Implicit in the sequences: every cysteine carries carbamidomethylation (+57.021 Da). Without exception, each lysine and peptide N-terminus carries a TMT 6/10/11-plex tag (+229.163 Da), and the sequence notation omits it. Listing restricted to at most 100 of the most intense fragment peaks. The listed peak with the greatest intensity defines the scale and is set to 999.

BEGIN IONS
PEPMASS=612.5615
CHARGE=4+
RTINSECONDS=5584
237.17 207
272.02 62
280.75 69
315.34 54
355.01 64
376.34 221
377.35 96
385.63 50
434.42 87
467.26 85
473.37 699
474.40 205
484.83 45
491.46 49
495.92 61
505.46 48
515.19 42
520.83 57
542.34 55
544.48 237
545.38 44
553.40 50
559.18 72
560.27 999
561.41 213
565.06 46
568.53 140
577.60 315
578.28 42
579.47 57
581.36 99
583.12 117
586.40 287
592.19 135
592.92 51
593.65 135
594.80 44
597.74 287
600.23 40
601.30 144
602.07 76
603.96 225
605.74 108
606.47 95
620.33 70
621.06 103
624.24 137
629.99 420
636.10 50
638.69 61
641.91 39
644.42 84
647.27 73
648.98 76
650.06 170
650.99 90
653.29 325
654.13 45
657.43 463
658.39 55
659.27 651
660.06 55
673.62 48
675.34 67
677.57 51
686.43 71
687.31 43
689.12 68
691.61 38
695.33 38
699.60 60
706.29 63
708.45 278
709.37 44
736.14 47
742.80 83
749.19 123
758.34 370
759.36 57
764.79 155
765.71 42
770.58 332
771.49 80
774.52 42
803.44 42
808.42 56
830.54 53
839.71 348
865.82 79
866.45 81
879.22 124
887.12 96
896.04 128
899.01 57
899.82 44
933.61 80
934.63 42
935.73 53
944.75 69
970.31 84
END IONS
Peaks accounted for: none
Ranking: unidentified

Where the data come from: Biological source: Mus musculus. Conditions of this sample: strain: Diversity Outbred; material: heart; mixed in run: 10 mice of ages 6, 12 and 18 months, both sexes. Digestion of the proteins employed trypsin. MS2 spectra: CID, acquired on Orbitrap Fusion. MS2 resolution: low (0.5 m/z tolerance).